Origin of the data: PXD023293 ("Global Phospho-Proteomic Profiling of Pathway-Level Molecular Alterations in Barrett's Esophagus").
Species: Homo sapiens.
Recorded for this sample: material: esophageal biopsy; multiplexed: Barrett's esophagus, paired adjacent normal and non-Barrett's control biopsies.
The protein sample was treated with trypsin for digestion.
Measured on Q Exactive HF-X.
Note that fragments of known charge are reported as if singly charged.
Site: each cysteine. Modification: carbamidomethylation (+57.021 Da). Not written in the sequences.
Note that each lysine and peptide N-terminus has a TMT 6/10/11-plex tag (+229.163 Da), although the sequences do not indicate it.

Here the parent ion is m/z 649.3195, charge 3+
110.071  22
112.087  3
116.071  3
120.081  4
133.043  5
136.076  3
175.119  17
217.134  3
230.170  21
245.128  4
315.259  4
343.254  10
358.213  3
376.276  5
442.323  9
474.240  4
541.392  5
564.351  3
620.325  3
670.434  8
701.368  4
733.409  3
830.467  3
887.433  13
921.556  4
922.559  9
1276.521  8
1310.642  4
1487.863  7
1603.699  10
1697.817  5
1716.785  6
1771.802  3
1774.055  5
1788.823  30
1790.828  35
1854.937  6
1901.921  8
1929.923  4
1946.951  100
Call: no peptide assigned
Measured neutral mass: 1944.937 Da